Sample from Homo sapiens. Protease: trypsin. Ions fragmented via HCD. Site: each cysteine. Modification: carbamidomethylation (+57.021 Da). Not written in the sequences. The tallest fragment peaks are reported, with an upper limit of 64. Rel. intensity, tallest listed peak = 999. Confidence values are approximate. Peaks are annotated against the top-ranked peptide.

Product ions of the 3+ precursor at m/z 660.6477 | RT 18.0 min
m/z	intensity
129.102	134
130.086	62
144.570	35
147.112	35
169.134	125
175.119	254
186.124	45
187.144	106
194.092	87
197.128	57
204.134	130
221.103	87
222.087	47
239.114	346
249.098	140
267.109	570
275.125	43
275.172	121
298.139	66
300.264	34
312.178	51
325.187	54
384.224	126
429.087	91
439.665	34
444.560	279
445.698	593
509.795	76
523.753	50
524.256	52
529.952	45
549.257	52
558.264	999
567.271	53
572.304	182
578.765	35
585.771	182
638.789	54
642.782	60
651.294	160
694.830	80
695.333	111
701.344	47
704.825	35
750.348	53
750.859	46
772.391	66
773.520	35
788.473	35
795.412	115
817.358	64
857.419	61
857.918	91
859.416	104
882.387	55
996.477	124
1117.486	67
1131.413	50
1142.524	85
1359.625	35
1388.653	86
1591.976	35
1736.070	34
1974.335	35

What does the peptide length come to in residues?
Residue count: 19.

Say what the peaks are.
147.112: y_1, 204.134: y_2, 275.172: y_3, 572.304: y_6, 701.344: y_7, 772.391: y_8, 859.416: y_9, 996.477: y_10, 567.271: y_11^2, 1388.653: y_14, 694.830: y_14^2, 857.419: y_17^2, 267.109: b_2, 704.825: b_13^2, 129.102: y_1-H2O, 130.086: y_1-NH3, 186.124: y_2-H2O, 558.264: y_11-H2O^2, 750.348: y_15-H2O^2, 249.098: b_2-H2O, 239.114: a_2, 169.134: int(PV-CO), 197.128: int(PV), 275.125: int(HH), 298.139: int(AEP), 695.333: y_14^2 isotope, 857.918: y_17^2 isotope

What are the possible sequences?
1) HEPVQ(+0.98)PSAHHSAEPAEAGK (0.90)
2) HEPVQPSAHHSAEPAEAGK via the M+1 peak (0.10)
A deamidated peptide is hard to tell from a heavier isotope of the unmodified one.

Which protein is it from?
Methyl-CpG-binding protein 2 (MECP2, P51608), residues 43 to 61.

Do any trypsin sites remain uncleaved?
No missed cleavages.